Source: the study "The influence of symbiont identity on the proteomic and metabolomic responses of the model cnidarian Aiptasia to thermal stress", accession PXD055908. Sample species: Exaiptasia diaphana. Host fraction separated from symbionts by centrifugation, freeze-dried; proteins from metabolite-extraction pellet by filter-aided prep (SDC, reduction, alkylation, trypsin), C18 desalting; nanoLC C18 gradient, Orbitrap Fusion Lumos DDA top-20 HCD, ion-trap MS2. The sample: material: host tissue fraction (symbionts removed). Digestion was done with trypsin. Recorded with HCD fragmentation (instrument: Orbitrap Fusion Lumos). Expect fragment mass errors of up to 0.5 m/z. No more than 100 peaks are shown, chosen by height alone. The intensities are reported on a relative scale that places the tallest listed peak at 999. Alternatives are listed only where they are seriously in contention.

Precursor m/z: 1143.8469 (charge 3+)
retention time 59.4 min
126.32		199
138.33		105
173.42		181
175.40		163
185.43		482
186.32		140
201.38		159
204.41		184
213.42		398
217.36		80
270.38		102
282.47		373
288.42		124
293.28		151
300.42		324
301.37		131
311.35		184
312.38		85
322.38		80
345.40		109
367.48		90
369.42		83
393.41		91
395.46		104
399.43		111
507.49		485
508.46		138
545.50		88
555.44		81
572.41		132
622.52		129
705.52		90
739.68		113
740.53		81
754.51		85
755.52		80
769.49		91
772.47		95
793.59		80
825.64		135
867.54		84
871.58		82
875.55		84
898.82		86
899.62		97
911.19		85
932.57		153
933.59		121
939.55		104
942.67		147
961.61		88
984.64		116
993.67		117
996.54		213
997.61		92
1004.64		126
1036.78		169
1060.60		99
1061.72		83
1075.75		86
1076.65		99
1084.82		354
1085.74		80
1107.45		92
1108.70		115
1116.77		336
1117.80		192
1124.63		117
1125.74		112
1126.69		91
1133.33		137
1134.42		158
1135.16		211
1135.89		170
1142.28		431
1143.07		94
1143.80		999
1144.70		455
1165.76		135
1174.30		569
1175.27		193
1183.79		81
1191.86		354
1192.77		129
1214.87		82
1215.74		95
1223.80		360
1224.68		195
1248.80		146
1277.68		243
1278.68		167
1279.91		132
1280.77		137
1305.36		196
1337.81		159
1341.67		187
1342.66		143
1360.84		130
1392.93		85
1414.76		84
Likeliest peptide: LVSLSEQNLVDC(+57.02)STSFGNHGC(+57.02)QGGLM(+15.99)DNAFR
ID confidence: secure
Other contenders: none
Elemental formula: C141H221N43O51S3; Backbone bonds with an ion: 18 of 30; Organism: Exaiptasia diaphana; Neutral mass: 3428.519 Da; Stretches of unproven order: L1-V2, L4-N8, C12-T14, S15-F16, G17-H19, G20-C21, G24-L25
Identified fragments: y1 = 175.40, y2 = 322.38, y3 = 393.41, y4 = 507.49, y5 = 622.52, y6 = 769.49, y8 = 939.55, y9 = 996.54, y10 = 1124.63, y12 = 1341.67, y15++ = 825.64, y17++ = 942.67, y20++ = 1116.77, y21++ = 1174.30, y22++ = 1223.80, b2 = 213.42, b3 = 300.42, b8 = 871.58, b9 = 984.64, b3-H2O = 282.47, b4-H2O = 395.46, a2 = 185.43, y4 13C = 508.46, y9 13C = 997.61, y12 13C = 1342.66